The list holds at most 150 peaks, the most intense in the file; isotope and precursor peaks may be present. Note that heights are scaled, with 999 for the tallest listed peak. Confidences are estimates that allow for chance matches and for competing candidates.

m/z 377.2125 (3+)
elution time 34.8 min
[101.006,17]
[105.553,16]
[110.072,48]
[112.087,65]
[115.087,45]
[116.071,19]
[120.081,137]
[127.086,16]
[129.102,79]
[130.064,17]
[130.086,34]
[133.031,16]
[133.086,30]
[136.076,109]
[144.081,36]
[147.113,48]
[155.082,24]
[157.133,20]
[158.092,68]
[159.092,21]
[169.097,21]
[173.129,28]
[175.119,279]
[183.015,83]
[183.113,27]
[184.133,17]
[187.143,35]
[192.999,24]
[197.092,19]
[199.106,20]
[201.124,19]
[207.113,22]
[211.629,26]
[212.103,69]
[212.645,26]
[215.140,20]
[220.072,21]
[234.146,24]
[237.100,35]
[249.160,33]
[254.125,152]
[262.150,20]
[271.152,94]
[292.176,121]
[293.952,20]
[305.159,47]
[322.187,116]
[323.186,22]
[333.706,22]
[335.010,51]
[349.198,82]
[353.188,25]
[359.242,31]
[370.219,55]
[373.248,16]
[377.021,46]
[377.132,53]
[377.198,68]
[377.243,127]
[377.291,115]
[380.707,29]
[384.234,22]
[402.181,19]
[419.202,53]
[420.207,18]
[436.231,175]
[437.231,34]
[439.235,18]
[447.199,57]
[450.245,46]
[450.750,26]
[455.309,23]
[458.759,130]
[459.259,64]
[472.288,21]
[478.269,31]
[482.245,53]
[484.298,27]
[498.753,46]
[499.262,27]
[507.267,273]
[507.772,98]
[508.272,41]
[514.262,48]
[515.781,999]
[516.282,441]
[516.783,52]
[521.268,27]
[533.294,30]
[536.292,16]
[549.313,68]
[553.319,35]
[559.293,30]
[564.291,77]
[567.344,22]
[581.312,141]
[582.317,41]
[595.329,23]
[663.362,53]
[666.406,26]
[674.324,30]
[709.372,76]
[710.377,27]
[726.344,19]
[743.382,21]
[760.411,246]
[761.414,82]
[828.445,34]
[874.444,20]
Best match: VNRPNLNFR
Match confidence: 0.99
Modifications: none
Monoisotopic mass: 1128.6152 Da
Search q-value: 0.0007
Precursor neutral mass: 1128.616 Da
Cleavage: one end was not made by the enzyme
Residues whose order the peaks leave open: none
What each peak is:
y8 2+	515.781
y8 2+ M+1	516.282
y1	175.119
y8-NH3 2+	507.267
y6	760.411
y3	436.231
b5	581.312
immonium F	120.081
y7 2+	458.759
y2	322.187
y8-NH3 2+ M+1	507.772
internal-NR	271.152
y6 M+1	761.414
b5-NH3	564.291
internal-PN	212.103
y4	549.313
y1-NH3	158.092
immonium R-NH3	112.087
y7 2+ M+1	459.259
b3	370.219
internal-NRPN	482.245
y3-NH3	419.202
y5	663.362
y8 2+ M+2	516.783
y2-NH3	305.159
b4-NH3	450.245
b5 M+1	582.317
y8-NH3 2+ M+2	508.272
a5	553.319
y3 M+1	437.231
y6 2+	380.707
y6-NH3	743.382
b2-NH3	197.092
y3-NH3 M+1	420.207

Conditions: The sample was digested using trypsin.